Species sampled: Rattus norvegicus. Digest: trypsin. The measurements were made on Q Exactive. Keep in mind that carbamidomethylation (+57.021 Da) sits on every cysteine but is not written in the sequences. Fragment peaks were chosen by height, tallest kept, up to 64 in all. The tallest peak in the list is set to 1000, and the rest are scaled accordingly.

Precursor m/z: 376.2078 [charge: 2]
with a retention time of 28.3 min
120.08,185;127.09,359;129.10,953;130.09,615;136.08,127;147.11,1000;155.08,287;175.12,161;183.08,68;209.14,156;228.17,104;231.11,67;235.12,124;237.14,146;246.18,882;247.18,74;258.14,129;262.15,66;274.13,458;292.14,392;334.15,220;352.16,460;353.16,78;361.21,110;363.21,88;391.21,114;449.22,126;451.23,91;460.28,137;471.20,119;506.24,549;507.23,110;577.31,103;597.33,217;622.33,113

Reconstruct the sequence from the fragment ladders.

Given a precursor m/z of 376.2078 and a charge of 2+, the neutral mass equals 750.401 Da.

Starting from water plus a proton (19.018), the y series reads from the C-terminus:
y1 147.11: +128.09 = K
y2 246.18: +99.07 = V
y3 361.21: +115.03 = D
y4 460.28: +99.07 = V
y5 597.33: +137.05 = H
Gap between the last y ion and the whole peptide (MH+): 154.08 = a gap (could be G + P, in either order)

Take a proton (1.007) as the start and read the b series from the N-terminus:
b2 155.08: +154.07 = a gap (could be G + P, in either order)
b3 292.14: +137.06 = H
b4 391.21: +99.07 = V
b5 506.24: +115.03 = D
Step from the final b ion to the whole peptide (MH+ - H2O): 227.16 = a gap (could be A + R, or K + V, in either order)

That gives <154.07>HVDVK; these steps do not settle the rest.

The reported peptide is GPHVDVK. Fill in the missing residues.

154.07 = GP (calculated 154.074)
Calculated mass 750.402 Da; observed 750.401 Da.

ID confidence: firm, 99%
Assignments:
127.09 → a2
129.10 → y1-H2O
130.09 → y1-NH3
147.11 → y1
155.08 → b2
209.14 → internal HV-CO
228.17 → y2-H2O
235.12 → internal PH
237.14 → internal HV
246.18 → y2
274.13 → b3-H2O
292.14 → b3
352.16 → internal HVD
361.21 → y3
363.21 → a4
391.21 → b4
449.22 → internal PHVD
451.23 → internal HVDV
460.28 → y4
506.24 → b5
597.33 → y5